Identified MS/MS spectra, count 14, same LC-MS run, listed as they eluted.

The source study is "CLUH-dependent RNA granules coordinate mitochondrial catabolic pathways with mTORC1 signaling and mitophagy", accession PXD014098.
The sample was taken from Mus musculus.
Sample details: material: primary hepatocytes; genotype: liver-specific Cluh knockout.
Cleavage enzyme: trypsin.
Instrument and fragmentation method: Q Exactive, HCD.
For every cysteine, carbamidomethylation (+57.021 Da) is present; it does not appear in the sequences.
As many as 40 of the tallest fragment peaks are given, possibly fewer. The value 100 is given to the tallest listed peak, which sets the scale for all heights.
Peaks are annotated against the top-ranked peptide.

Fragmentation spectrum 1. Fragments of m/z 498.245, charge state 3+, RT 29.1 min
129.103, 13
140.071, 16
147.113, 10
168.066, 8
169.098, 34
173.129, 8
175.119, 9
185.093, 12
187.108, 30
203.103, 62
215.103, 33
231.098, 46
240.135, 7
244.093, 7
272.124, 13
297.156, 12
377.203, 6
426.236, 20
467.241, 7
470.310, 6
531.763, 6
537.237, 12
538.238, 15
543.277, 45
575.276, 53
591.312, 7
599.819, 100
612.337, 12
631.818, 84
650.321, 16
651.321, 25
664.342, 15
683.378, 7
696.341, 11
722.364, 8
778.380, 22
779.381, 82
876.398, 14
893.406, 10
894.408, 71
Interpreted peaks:
y1: 175.119
a2: 203.103
b2: 231.098
y7++: 467.241
y8++: 531.763
b9-H2O++: 537.237
y9-CH4SO++: 543.277
y9++: 575.276
y10-CH4SO++: 599.819
y10++: 631.818
y11-CH4SO++: 664.342
y11++: 696.341
Best match: TEISEM(ox)NRNINR
Match probability: 99%
Also possible: none found
PTMs: oxidation on M6; Monoisotopic mass: 1491.7100 Da; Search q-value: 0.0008

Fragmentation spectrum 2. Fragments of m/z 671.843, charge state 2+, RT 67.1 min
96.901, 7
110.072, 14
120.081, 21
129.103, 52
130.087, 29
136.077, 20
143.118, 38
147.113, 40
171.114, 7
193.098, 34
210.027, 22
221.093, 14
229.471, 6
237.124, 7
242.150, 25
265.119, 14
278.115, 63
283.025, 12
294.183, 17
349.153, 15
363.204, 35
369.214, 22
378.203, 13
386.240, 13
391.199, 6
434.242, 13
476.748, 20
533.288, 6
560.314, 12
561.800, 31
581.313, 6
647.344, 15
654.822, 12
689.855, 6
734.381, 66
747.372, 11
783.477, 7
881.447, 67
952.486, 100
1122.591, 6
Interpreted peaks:
imm(F): 120.081
y1-H2O: 129.103
y1-NH3: 130.087
imm(Y): 136.077
int GI-CO: 143.118
y1: 147.113
int GI: 171.114
a2: 193.098
b2: 221.093
int GIA: 242.150
b3: 278.115
a4: 363.204
b4: 391.199
y9++: 476.748
y10++: 533.288
y5: 560.314
y11++: 561.800
y6: 647.344
y7: 734.381
y8: 881.447
y9: 952.486
y11: 1122.591
Best match: GYGIAFSSGERAK
Match probability: 99%
Also possible: none found
PTMs: none; Monoisotopic mass: 1341.6677 Da; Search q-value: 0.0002

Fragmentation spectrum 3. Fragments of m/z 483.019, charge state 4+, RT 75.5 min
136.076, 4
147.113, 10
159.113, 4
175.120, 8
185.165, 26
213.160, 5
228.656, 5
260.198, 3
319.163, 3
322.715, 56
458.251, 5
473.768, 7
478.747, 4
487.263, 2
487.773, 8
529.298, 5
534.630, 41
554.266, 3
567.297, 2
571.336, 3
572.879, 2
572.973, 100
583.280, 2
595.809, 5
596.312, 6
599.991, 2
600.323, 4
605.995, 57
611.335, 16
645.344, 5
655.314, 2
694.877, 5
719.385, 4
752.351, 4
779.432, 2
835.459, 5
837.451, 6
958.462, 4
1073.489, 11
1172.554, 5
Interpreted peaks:
y1: 175.120
a2: 185.165
b2: 213.160
y5++: 322.715
y8++: 487.773
y14+++: 534.630
y15+++: 572.973
y10++: 595.809
y10++ isotope: 596.312
y16+++: 605.995
y11++: 645.344
y12++: 694.877
Best match: IVDGRVVSETNDTRVLR
Match probability: 99%
Also possible: none found
PTMs: none; Monoisotopic mass: 1928.0439 Da; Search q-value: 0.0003

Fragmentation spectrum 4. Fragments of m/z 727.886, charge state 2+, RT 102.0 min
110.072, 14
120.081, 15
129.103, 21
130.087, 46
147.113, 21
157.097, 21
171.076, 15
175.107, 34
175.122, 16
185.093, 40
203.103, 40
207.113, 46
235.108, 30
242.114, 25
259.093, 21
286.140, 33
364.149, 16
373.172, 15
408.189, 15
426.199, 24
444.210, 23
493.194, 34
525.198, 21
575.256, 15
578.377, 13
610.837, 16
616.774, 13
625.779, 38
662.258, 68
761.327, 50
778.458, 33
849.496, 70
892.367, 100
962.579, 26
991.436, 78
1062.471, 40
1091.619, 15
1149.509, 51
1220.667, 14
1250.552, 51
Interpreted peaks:
imm(F): 120.081
y1-H2O: 129.103
y1-NH3: 130.087
y1: 147.113
a2: 207.113
b2: 235.108
b3: 364.149
b4: 493.194
y4: 578.377
y10++: 610.837
y6: 778.458
y7: 849.496
y8: 962.579
y9: 1091.619
y10: 1220.667
Best match: SFEEIAAEFRKK
Match probability: 99%
Also possible: none found
PTMs: none; Monoisotopic mass: 1453.7565 Da; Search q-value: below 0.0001

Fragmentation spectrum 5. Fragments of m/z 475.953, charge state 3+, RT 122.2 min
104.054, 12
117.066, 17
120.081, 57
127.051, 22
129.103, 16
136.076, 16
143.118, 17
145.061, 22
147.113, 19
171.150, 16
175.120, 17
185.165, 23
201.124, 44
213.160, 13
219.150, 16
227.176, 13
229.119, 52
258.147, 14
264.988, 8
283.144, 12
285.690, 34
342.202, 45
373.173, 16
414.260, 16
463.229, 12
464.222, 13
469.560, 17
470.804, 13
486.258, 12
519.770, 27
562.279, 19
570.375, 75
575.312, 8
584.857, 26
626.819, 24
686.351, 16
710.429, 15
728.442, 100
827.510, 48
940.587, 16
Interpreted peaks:
a2: 117.066
b2-H2O: 127.051
y1-H2O: 129.103
b2: 145.061
y1: 147.113
int LV-CO: 185.165
int ID-CO: 201.124
int LV: 213.160
int IL: 227.176
int ID: 229.119
b3: 258.147
y5++: 285.690
int IDI: 342.202
b4: 373.173
y8++: 414.260
y9++: 470.804
b5: 486.258
y5: 570.375
b12-NH3++: 575.312
y11++: 584.857
y7-H2O: 710.429
y7: 728.442
y8: 827.510
y9: 940.587
Best match: SGIDILVGTPGRIK
Match probability: 99%
Also possible: none found
PTMs: none; Monoisotopic mass: 1424.8351 Da; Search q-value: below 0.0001

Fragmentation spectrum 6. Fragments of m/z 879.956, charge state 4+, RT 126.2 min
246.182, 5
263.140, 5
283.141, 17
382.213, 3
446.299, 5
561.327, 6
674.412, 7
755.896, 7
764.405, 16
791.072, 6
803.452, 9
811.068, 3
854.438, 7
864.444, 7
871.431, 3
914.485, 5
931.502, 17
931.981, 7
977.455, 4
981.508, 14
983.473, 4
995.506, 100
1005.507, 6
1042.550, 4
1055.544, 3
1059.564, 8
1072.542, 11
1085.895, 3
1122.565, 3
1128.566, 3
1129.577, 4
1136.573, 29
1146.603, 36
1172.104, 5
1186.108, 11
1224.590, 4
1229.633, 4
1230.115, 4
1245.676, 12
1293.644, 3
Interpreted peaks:
y2: 246.182
b2: 263.140
int PGQ: 283.141
y4: 446.299
y5: 561.327
y6: 674.412
y14-NH3++: 755.896
y14++: 764.405
b23+++: 791.072
y7: 803.452
b16++: 854.438
y8-NH3: 914.485
y8: 931.502
b19++: 995.506
y9-NH3: 1042.550
y9: 1059.564
b21++: 1072.542
y10-NH3: 1129.577
b22++: 1136.573
y10: 1146.603
b23++: 1186.108
b24++: 1229.633
y11: 1245.676
b25++: 1293.644
Best match: YVSSLTEEISRRGAGTPGQPGQVSQQELDTVVK
Match probability: 90%
Also possible: none found
PTMs: none; Monoisotopic mass: 3515.7856 Da; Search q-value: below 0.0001

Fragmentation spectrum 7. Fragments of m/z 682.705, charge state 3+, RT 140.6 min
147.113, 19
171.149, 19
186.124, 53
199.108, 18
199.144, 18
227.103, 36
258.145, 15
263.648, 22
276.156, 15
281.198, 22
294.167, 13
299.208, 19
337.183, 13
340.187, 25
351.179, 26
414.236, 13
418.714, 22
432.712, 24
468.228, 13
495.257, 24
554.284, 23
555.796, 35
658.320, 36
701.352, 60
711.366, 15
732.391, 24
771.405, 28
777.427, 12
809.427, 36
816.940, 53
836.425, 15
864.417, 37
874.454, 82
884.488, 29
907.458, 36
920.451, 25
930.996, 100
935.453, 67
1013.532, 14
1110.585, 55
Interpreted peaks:
y1: 147.113
b2: 186.124
b4-NH3++: 199.108
y2-H2O: 258.145
y2: 276.156
b3-H2O: 281.198
b3: 299.208
b4: 414.236
y14++: 816.940
y15++: 874.454
y16++: 930.996
Best match: GKLDGNQDLIRFAQTLEK
Match probability: 90%
Also possible: none found
PTMs: none; Monoisotopic mass: 2045.0906 Da; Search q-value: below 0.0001
Likely also present: RHPYFYAPELLYYANK [z=3] - b2 294.167, y4 495.257, b4 554.284, y5 658.320, b5 701.352, y6 771.405, b6 864.417, y7 884.488, b7 935.453, y8 1013.532, y9 1110.585

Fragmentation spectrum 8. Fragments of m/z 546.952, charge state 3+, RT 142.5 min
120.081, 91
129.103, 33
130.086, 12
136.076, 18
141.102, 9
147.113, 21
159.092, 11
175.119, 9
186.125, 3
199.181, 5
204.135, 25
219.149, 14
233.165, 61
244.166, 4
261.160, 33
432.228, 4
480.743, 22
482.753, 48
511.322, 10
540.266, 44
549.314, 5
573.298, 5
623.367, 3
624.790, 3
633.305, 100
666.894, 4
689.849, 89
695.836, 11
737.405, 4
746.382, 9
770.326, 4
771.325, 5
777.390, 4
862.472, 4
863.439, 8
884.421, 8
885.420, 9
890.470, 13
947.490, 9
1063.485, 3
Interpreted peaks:
imm(F): 120.081
imm(W): 159.092
y1: 175.119
a2: 233.165
b2: 261.160
y7++: 432.228
y8++: 482.753
y9++: 540.266
y10-NH3++: 624.790
y10++: 633.305
y11++: 689.849
y12++: 746.382
Best match: FLIWDTAGQERFR
Match probability: 99%
Also possible: none found
PTMs: none; Monoisotopic mass: 1637.8314 Da; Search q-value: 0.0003

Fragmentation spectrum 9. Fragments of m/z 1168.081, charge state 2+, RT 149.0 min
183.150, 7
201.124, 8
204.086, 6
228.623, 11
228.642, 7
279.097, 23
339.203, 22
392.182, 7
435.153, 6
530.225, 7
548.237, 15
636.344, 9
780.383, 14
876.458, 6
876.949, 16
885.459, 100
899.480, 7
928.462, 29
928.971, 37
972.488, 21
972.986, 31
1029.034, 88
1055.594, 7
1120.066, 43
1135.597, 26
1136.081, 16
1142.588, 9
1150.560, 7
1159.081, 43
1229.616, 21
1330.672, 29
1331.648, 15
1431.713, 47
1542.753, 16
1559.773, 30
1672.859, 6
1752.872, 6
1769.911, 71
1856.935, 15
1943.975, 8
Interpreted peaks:
int LS: 201.124
b2: 279.097
int PIQ: 339.203
b3: 392.182
b5-H2O: 548.237
y5: 636.344
y13++: 780.383
y15-H2O++: 876.458
y15-NH3++: 876.949
y15++: 885.459
y7: 928.462
y16++: 928.971
y17++: 972.488
y17++ isotope: 972.986
y18++: 1029.034
y9: 1142.588
parent-H2O++: 1159.081
y10: 1229.616
y11: 1330.672
y12: 1431.713
y13-NH3: 1542.753
y13: 1559.773
y14: 1672.859
y15-NH3: 1752.872
y15: 1769.911
y16: 1856.935
y17: 1943.975
Best match: YDLSSPIQTTSTLYERGFEK
Match probability: 99%
Also possible: none found
PTMs: none; Monoisotopic mass: 2334.1380 Da; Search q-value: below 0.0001

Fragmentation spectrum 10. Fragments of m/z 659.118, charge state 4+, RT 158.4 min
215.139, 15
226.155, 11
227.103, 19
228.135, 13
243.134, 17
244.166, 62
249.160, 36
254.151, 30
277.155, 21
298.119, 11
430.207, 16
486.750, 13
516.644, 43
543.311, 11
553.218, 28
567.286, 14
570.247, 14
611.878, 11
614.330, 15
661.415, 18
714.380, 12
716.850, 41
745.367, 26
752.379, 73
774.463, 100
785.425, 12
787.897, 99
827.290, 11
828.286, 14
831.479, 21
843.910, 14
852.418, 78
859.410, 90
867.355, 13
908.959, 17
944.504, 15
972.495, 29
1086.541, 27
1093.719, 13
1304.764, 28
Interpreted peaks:
int TL: 215.139
y2-H2O: 226.155
int PE: 227.103
int NL: 228.135
y2: 244.166
b8++: 430.207
b9++: 486.750
y14+++: 516.644
y11++: 611.878
b6: 614.330
y12++: 661.415
b7: 745.367
y14++: 774.463
y15++: 831.479
b8: 859.410
a9: 944.504
b9: 972.495
b10: 1086.541
y10: 1093.719
Best match: AIRESGMNLNPEVEGTLIRVPIPK
Match probability: 90%
Also possible: none found
PTMs: none; Monoisotopic mass: 2632.4371 Da; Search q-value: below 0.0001

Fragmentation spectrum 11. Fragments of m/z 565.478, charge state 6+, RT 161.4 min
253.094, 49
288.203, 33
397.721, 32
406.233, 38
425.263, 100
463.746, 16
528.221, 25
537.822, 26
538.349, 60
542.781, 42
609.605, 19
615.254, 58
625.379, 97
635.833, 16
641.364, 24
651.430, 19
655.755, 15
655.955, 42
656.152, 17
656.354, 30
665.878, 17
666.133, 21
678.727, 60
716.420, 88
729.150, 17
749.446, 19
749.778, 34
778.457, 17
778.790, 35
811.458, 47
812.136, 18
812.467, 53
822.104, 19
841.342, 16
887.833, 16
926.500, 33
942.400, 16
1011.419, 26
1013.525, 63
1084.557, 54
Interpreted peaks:
int HD: 253.094
y2: 288.203
y6-NH3++: 397.721
y6++: 406.233
y3: 425.263
y7++: 463.746
int FQHD: 528.221
y4: 538.349
y9++: 542.781
y5: 625.379
y11++: 635.833
y18+++: 678.727
y19+++: 716.420
y20+++: 749.446
y20+++ isotope: 749.778
y21+++: 778.457
y21+++ isotope: 778.790
y6: 811.458
y22+++: 812.136
y8: 1013.525
y9: 1084.557
Best match: LSFQHDPETSVLILRKPGVSVASDWSIHLR
Match probability: 90%
Also possible: none found
PTMs: none; Monoisotopic mass: 3386.8099 Da; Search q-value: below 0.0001

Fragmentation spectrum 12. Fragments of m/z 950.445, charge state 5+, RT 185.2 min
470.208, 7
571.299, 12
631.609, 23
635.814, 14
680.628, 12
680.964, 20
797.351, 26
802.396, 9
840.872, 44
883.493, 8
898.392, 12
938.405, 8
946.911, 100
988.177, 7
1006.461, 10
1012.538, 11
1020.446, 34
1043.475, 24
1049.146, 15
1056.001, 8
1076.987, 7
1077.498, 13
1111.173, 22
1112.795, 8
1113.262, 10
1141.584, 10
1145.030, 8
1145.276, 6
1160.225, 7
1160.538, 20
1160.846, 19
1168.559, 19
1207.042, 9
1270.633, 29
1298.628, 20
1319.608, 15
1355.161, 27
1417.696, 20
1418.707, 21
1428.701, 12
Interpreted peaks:
y3: 470.208
b10++: 571.299
y16+++: 631.609
b11++: 635.814
y17+++: 680.628
y17+++ isotope: 680.964
y13++: 797.351
b13++: 802.396
y14++: 840.872
b8: 883.493
y15++: 898.392
y16-NH3++: 938.405
y16++: 946.911
y25+++: 1006.461
b9: 1012.538
y17++: 1020.446
y26+++: 1049.146
b17++: 1056.001
y18++: 1076.987
y18++ isotope: 1077.498
y27+++: 1111.173
b10: 1141.584
b19++: 1168.559
y20++: 1207.042
b11: 1270.633
b21++: 1298.628
y22++: 1319.608
b22++: 1355.161
b12: 1417.696
b12 isotope: 1418.707
b23++: 1428.701
Best match: ATQLLREAEEEFWQNQHPQPYIFPDSPGGTSFERYECYK
Match probability: 90%
Also possible: none found
PTMs: only the fixed ones; Monoisotopic mass: 4747.1714 Da; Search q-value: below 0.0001

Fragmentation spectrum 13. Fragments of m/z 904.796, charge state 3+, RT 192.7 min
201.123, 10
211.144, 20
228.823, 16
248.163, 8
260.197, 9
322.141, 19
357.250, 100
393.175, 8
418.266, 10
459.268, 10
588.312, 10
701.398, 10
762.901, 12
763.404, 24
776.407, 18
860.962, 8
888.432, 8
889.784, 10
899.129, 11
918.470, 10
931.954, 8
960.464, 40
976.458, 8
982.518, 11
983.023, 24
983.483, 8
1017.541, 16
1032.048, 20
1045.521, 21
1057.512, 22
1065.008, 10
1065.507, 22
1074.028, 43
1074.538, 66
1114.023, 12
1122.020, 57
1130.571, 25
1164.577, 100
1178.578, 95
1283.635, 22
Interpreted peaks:
b2: 201.123
y2: 260.197
y3: 357.250
y13-H2O++: 776.407
parent-NH3+++: 899.129
b18++: 983.483
b19++: 1065.008
b19++ isotope: 1065.507
b20++: 1122.020
b21++: 1178.578
b23++: 1283.635
Best match: SLADIAREEASNFRSNFGYNIPLK
Match probability: 90%
Also possible: none found
PTMs: none; Monoisotopic mass: 2711.3667 Da; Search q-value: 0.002

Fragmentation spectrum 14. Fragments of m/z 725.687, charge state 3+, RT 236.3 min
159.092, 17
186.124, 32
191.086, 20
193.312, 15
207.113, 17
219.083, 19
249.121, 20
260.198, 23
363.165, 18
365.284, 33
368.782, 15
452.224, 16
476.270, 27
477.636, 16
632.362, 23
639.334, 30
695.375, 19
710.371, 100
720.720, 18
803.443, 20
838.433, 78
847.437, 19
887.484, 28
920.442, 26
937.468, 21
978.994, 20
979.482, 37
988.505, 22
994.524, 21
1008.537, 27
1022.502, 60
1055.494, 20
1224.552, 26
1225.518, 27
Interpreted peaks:
a2: 191.086
b2: 219.083
int QAY: 363.165
y4: 476.270
y5: 639.334
y6: 710.371
y7: 838.433
y18++: 978.994
y9: 1008.537
y19++: 1022.502
b12: 1224.552
Best match: MSGSGRELGEYGLQAYTEVK
Match probability: 90%
Also possible: none found
PTMs: none; Monoisotopic mass: 2174.0314 Da; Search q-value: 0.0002